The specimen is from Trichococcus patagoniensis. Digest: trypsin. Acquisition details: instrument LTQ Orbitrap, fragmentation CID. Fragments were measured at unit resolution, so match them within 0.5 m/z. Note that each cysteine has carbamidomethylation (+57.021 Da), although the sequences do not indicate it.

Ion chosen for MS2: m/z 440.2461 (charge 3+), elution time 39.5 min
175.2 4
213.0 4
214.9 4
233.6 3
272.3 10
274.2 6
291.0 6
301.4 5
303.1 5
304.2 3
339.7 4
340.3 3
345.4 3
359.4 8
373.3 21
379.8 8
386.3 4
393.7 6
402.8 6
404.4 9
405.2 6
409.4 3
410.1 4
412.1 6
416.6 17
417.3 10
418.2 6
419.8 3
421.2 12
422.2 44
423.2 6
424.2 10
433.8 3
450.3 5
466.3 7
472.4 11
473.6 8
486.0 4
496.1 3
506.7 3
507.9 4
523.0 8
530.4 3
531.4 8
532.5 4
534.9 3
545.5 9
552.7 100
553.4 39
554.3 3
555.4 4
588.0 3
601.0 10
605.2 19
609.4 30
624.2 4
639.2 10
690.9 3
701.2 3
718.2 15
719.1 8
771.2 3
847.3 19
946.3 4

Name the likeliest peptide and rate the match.
1. VNM[Oxidation]FPLEVVVR (confidence 99%)

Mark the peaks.
  359.4 b6++
  373.3 y3
  424.2 b7++
  472.4 y4
  553.4 y9++
  601.0 y5 or y10-H2O++
  605.2 b5
  718.2 b6
  719.1 b6 iso1
  847.3 b7
  946.3 b8